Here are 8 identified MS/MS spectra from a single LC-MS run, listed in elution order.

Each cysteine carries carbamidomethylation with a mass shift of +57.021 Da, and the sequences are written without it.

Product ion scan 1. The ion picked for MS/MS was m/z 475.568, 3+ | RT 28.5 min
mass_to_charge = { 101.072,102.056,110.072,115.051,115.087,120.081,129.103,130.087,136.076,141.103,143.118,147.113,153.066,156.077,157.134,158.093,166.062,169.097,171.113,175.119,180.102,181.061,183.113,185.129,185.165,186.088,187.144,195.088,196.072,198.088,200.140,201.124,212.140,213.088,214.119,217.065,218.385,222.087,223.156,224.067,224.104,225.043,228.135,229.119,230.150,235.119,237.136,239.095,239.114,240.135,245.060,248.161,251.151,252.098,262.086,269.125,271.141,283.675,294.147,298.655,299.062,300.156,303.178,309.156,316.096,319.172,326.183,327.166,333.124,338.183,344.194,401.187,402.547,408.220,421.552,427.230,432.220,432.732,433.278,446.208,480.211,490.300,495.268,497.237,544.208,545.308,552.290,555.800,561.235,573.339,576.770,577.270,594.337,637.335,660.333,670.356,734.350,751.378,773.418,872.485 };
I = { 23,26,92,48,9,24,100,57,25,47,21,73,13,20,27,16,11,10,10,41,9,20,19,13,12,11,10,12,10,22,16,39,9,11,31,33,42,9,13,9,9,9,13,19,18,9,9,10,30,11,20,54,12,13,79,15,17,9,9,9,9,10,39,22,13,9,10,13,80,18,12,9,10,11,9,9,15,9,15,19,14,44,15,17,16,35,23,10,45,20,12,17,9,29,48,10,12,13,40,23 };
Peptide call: M[Oxidation]NALDLNM[Oxidation]K[GG]TK [very strong, 99%]
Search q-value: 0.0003
Neutral mass: 1423.682 Da
Residues whose order the peaks leave open: M1-N2
Annotation: 129.103: y1-H2O; 333.124: b3; 262.086: b2; 147.113: y1; 130.087: y1-NH3; 248.161: y2; 561.235: b5; 490.300: y3; 637.335: y4; 198.088: b2-CH4SO; 245.060: b2-NH3; 573.339: y4-CH4SO; 446.208: b4; 230.150: y2-H2O; 497.237: b5-CH4SO; 544.208: b5-NH3; 269.125: b3-CH4SO; 316.096: b3-NH3; 751.378: y5; 734.350: y5-NH3; 300.156: ALD internal; 432.732: y6(2+); 319.172: y4(2+)

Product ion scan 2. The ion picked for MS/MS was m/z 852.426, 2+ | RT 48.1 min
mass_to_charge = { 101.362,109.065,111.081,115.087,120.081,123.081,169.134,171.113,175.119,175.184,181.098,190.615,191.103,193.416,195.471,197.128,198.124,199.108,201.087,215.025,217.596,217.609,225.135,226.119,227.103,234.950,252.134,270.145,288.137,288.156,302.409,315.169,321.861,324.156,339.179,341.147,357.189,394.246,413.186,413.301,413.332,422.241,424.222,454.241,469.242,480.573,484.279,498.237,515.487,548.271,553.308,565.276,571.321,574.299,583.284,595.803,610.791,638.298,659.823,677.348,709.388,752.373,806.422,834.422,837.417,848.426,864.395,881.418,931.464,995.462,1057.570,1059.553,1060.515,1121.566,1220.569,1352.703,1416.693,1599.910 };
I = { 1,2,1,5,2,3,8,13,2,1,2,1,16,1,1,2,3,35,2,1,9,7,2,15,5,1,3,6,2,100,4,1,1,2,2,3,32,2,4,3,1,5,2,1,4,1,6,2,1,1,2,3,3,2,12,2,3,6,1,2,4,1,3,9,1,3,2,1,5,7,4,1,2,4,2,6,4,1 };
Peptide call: GGK[GG]PEPPAM[Oxidation]PQPVPTA [very strong, 99%]
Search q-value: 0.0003
Neutral mass: 1702.837 Da
Residues whose order the peaks leave open: G1-K3, P6-A8, P10-Q11, P12-V13, T15-A16
Annotation: 288.156: y3; 199.108: PT internal; 357.189: b3; 191.103: y2; 226.119: PQ internal; 171.113: PT-CO internal; 583.284: b5; 169.134: PV-CO internal; 995.462: b9; 270.145: y3-H2O; 638.298: PPAM[Oxidation]PQ internal; 1352.703: b13-CH4SO; 484.279: y5; 227.103: PE internal; 931.464: b9-CH4SO; 422.241: PQPV internal; 469.242: K[GG]PE internal; 1057.570: y11-CH4SO; 1121.566: y11; 413.186: PPAM[Oxidation] internal; 709.388: y7; 1416.693: b13; 198.124: PQ-CO internal; 848.426: b8; 610.791: b11(2+); 565.276: b5-H2O; 339.179: b3-H2O; 1220.569: b11; 324.156: PEP internal; 181.098: PT-H2O internal; 197.128: PV internal; 498.237: b9(2+); 454.241: b4

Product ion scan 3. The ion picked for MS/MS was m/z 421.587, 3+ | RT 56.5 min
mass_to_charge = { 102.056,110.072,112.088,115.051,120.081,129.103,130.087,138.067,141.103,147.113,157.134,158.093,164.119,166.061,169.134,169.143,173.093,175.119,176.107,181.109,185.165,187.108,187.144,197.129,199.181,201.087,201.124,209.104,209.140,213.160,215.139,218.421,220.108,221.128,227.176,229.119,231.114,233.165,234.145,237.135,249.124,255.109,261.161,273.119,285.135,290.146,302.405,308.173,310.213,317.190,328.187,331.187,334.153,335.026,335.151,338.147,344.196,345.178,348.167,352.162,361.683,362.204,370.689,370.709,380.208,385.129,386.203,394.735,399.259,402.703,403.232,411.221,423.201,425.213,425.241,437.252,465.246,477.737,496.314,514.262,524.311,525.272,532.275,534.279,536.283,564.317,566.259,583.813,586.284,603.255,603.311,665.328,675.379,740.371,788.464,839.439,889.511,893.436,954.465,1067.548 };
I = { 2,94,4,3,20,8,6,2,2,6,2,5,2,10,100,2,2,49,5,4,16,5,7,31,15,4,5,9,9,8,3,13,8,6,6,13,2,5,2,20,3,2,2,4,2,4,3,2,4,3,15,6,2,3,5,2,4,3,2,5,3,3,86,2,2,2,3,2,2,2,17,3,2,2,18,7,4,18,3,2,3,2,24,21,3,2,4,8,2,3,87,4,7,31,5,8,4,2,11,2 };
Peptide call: ILFTLAK[GG]QSK [strong, 90%]
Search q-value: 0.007
Neutral mass: 1261.739 Da
Residues whose order the peaks leave open: A6-K7
Annotation: 120.081: immonium F; 199.181: a2; 129.103: y1-H2O; 675.379: y5; 227.176: b2; 147.113: y1; 130.087: y1-NH3; 788.464: y6; 889.511: y7; 344.196: y3-H2O; 362.204: y3; 345.178: y3-NH3; 234.145: y2; 394.735: y6(2+); 173.093: y3-NH3(2+)

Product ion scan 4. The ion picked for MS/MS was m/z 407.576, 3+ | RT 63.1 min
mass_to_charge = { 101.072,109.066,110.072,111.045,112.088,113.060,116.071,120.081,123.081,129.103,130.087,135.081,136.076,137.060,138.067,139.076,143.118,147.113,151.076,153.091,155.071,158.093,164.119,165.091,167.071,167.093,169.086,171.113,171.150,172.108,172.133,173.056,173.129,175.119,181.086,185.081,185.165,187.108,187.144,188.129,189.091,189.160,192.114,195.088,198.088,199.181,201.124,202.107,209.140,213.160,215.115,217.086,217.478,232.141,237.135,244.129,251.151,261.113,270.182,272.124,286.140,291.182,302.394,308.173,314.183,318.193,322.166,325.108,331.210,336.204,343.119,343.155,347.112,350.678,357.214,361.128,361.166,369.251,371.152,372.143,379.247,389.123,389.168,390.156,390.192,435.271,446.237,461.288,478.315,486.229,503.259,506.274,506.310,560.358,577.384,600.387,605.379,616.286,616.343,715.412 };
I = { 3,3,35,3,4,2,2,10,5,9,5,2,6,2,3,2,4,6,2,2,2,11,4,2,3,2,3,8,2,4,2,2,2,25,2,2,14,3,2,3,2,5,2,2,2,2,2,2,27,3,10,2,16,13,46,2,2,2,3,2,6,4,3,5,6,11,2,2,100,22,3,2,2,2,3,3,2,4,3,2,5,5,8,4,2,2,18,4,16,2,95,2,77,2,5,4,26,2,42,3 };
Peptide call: HVVAVVLGDVGR [very strong, 99%]
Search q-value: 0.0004
Neutral mass: 1219.706 Da
Residues whose order the peaks leave open: H1-V2, A4-V5
Annotation: 331.210: y3; 503.259: y5; 506.310: b5; 237.135: b2; 616.343: y6; 110.072: immonium H; 209.140: a2; 605.379: b6; 175.119: y1; 336.204: b3; 446.237: y4; 478.315: a5; 185.165: VL-CO internal; 232.141: y2; 318.193: b3-H2O; 158.093: y1-NH3; 215.115: y2-NH3; 171.113: VA internal; 286.140: LGD internal; 314.183: y3-NH3; 577.384: a6; 143.118: VA-CO internal; 369.251: VVAV internal; 112.088: immonium R-NH3; 715.412: y7; 213.160: VL internal; 270.182: VVA internal; 486.229: y5-NH3; 272.124: GDV internal; 173.056: GD internal

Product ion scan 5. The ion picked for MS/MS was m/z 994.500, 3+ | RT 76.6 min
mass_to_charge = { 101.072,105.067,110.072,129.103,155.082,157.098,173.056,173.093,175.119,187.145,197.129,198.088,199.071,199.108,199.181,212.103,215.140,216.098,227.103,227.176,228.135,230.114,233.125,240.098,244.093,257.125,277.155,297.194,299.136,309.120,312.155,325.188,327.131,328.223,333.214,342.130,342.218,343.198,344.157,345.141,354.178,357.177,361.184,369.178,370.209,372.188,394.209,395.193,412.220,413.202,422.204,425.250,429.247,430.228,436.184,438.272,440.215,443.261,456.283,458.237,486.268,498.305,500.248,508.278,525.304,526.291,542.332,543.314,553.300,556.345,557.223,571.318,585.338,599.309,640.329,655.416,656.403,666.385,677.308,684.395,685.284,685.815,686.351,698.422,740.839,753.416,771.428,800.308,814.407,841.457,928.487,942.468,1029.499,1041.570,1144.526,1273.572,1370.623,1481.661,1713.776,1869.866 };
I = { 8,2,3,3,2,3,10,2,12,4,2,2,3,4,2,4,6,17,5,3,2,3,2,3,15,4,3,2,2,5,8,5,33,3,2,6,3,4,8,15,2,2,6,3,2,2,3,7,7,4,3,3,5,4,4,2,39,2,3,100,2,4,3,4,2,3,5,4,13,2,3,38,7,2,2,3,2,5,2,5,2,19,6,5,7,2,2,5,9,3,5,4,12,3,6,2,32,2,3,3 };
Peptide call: DGATLILSK[GG]VGVSQQPEDSQQDLPGER [very strong, 99%]
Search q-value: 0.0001
Neutral mass: 2980.478 Da
Residues whose order the peaks leave open: D1-G2, K9-V10, S13-Q15, D22-L23, G25-E26
Annotation: 458.237: y4; 440.215: b5-H2O; 327.131: b4-H2O; 1370.623: y12; 685.815: y12(2+); 216.098: a3; 345.141: b4; 244.093: b3; 553.300: b6-H2O; 175.119: y1; 1029.499: y9; 173.056: b2; 814.407: y7; 344.157: y3-NH3; 101.072: immonium Q; 740.839: y13-H2O(2+); 585.338: b11(2+); 1144.526: y10; 215.140: TL internal; 361.184: y3; 686.351: y6; 342.130: PED internal; 542.332: LSK[GG]V internal; 666.385: b7-H2O; 684.395: b7; 429.247: SK[GG]V internal; 227.103: PE internal; 187.145: TL-CO internal; 498.305: K[GG]VGV internal; 212.103: GAT-H2O internal; 199.108: PE-CO internal; 343.198: GATL internal; 942.468: y8; 257.125: QQ internal; 227.176: LI internal; 157.098: VG internal; 230.114: GAT internal; 129.103: VG-CO internal; 1713.776: y15; 328.223: TLI internal; 1869.866: y17; 425.250: LSK[GG]-H2O internal; 557.223: PEDSQ internal; 173.093: AT internal; 199.181: LI-CO internal; 685.284: PEDSQQ internal; 197.129: TL-H2O internal; 677.308: y12-NH3(2+); 443.261: LSK[GG] internal; 1273.572: y11; 1481.661: y13-NH3; 155.082: PG internal; 372.188: GVSQ internal; 753.416: b8-H2O; 656.403: a7; 486.268: SK[GG]VG internal; 354.178: QQP internal; 556.345: ILSK[GG] internal; 771.428: b8; 357.177: QDL internal

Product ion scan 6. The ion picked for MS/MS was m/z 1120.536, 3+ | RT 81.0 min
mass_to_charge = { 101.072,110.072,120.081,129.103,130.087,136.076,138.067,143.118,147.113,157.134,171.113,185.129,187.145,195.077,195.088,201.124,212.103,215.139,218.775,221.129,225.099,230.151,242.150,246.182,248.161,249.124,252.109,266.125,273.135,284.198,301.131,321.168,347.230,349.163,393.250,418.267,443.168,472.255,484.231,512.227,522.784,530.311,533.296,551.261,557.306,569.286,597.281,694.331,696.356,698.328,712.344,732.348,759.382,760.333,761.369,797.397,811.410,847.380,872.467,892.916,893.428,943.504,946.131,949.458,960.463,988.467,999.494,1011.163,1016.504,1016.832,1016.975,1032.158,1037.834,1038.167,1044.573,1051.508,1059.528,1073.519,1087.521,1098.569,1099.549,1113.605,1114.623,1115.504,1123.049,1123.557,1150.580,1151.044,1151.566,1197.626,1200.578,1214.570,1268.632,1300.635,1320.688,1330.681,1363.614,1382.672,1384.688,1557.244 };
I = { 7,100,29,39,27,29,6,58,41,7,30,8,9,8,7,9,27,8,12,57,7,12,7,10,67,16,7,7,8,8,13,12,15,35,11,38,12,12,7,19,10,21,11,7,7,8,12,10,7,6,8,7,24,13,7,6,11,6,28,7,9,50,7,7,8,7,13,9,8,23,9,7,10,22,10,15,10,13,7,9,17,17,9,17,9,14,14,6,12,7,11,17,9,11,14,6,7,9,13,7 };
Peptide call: TFPNHYSIVTGLYEESHGIVANSM[Oxidation]YDAVTK [very strong, 99%]
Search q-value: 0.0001
Neutral mass: 3358.586 Da
Residues whose order the peaks leave open: T1-F2, P3-H5, T10-L12, Y13-S16, A21-M24
Annotation: 110.072: immonium H; 248.161: y2; 143.118: GL-CO internal; 221.129: a2; 147.113: y1; 129.103: y1-H2O; 418.267: y4; 349.163: PNH internal; 171.113: GL internal; 120.081: immonium F; 136.076: immonium Y; 130.087: y1-NH3; 212.103: PN internal; 1038.167: y28(3+) 13C; 512.227: PNHY internal; 1214.570: y11; 1115.504: y10; 249.124: b2; 1051.508: y10-CH4SO; 347.230: y3; 1150.580: y11-CH4SO; 1320.688: y13-CH4SO; 1123.557: b20(2+) 13C; 1073.519: b19(2+); 301.131: HY internal; 760.333: b6; 1384.688: y13; 230.151: y2-H2O; 597.281: b5; 1200.578: y22(2+); 533.296: y5; 1300.635: y24(2+); 1059.528: b9; 1037.834: y28(3+); 201.124: y4-NH3(2+); 1016.975: b18(2+); 1268.632: y24-CH4SO(2+); 1123.049: b20(2+); 569.286: a5; 960.463: b8; 284.198: IVA internal; 712.344: PNHYSI internal; 273.135: HY-CO internal; 252.109: NH internal; 225.099: SH internal; 761.369: y14(2+); 696.356: y6; 988.467: b17(2+); 195.088: HG internal; 732.348: a6; 847.380: b7; 1330.681: b12; 1151.044: y21(2+)

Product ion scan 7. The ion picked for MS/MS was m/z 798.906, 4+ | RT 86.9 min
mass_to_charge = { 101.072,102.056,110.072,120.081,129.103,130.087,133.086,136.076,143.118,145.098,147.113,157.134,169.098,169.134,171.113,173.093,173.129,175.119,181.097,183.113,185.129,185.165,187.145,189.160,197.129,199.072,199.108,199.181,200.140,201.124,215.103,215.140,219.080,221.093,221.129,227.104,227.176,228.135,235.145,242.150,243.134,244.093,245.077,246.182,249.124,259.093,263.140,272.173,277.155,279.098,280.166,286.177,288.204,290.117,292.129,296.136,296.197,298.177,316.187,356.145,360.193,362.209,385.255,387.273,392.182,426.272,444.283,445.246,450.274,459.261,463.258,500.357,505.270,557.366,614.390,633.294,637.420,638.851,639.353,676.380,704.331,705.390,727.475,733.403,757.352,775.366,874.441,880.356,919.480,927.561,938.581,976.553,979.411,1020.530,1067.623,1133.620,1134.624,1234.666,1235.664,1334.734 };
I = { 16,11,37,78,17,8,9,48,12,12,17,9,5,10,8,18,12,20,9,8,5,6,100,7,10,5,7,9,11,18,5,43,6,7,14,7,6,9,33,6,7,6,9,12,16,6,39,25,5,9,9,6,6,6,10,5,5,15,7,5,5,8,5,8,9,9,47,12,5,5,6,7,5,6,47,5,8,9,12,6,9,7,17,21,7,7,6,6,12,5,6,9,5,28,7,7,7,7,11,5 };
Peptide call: TAIEAM[Oxidation]AAVFGGTQSLHTNSFDEALGLPTVK [strong, 90%]
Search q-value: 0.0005
Neutral mass: 3191.595 Da
Residues whose order the peaks leave open: T1-A2, E4-M6, F10-N19, S20-D22, E23-A24, P28-T29
Annotation: 120.081: immonium F; 444.283: y4; 614.390: y6; 110.072: immonium H; 1020.530: y19-H2O(2+); 173.093: b2; 129.103: y1-H2O; 727.475: y7; 147.113: y1; 101.072: immonium Q; 298.177: PTV internal; 639.353: y12(2+) 13C; 246.182: y2; 145.098: a2; 102.056: immonium E; 704.331: b7; 426.272: y4-H2O; 638.851: y12(2+); 280.166: PTV-H2O internal; 130.087: y1-NH3; 775.366: b8; 757.352: b8-H2O; 242.150: AAV internal; 290.117: AM[Oxidation]A internal; 557.366: y5; 874.441: b9; 286.177: b3; 927.561: y9; 633.294: b6
Likely also present: YVVTITWGGYAIPR [z=2] - 175.119: y1; 263.140: b2; 272.173: y2; 362.209: b3; 385.255: y3; 463.258: b4; 676.380: y6; 733.403: y7; 919.480: y8; 1133.620: y10; 1234.666: y11

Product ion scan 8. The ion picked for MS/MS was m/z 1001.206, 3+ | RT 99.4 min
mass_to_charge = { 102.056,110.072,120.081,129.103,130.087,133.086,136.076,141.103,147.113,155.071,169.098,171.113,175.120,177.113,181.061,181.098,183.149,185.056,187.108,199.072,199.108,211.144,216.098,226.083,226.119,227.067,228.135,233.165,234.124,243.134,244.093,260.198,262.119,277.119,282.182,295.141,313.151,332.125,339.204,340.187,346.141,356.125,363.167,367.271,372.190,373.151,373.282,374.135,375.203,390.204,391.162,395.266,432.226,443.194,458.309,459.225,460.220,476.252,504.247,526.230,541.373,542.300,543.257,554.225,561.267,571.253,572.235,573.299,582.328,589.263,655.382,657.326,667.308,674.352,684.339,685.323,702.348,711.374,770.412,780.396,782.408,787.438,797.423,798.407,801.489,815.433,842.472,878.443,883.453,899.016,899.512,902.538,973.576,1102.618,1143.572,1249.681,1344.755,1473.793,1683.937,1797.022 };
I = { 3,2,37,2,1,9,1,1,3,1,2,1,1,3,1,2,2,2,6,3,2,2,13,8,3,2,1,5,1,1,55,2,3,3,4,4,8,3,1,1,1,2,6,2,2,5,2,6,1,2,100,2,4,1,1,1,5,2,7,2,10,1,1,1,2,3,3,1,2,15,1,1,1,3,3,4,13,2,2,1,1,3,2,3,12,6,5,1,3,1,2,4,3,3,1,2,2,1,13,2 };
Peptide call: NEFIPTNFEILPLEK[GG]EATPYPALIK [very strong, 99%]
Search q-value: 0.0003
Neutral mass: 3000.596 Da
Residues whose order the peaks leave open: N1-E2, P5-T6, N7-I10, P12-L13, P19-Y20, P21-A22
Annotation: 391.162: b3; 244.093: b2; 120.081: immonium F; 589.263: PTNFE internal; 216.098: a2; 702.348: b6; 1683.937: y14; 801.489: y7; 541.373: y5; 226.083: b2-H2O; 313.151: PTN internal; 504.247: b4; 374.135: b3-NH3; 363.167: a3; 460.220: PTNF internal; 373.151: b3-H2O; 842.472: y14(2+); 902.538: y8; 295.141: PTN-H2O internal; 282.182: PAL internal; 685.323: b6-NH3; 973.576: y9; 277.119: EF internal; 1102.618: y10; 262.119: NF internal; 674.352: a6; 147.113: y1; 102.056: immonium E; 684.339: b6-H2O; 1797.022: y15; 390.204: EFI internal; 476.252: a4; 1344.755: y11; 260.198: y2; 129.103: y1-H2O; 1249.681: y21(2+); 227.067: b2-NH3; 372.190: EK[GG] internal; 373.282: y3; 582.328: PLEK[GG] internal; 181.098: PT-H2O internal; 211.144: IP internal; 711.374: PLEK[GG]E internal; 199.108: PT internal; 395.266: PALI internal; 899.512: y15(2+) 13C; 183.149: IP-CO internal; 169.098: PA internal; 542.300: PYPAL internal; 171.113: PT-CO internal; 655.382: PYPALI internal; 459.225: TPYP internal; 130.087: y1-NH3; 243.134: EI internal; 782.408: PLEK[GG]EA internal; 1473.793: y12; 899.016: y15(2+); 136.076: immonium Y; 234.124: NF-CO internal; 340.187: PLE internal; 141.103: PA-CO internal

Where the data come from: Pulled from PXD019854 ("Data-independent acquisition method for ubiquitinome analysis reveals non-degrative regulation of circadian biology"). Taxonomy: Homo sapiens. The study develops a data-independent acquisition workflow for antibody-enriched diGly (ubiquitin remnant) peptides and applies it to TNF signaling and the circadian ubiquitinome in human cell lines. Recorded for this sample: strain: U2OS; material: cells; treatment: MG132 (proteasome inhibitor); dose: 10 µM; time: 4 h; medium: DMEM with 10% fetal bovine serum; extract: diGly (K-ε-GG) antibody enrichment; fraction: pool P2. The proteins had been digested by trypsin. Peptides were fragmented with HCD and the spectra were recorded on Q Exactive.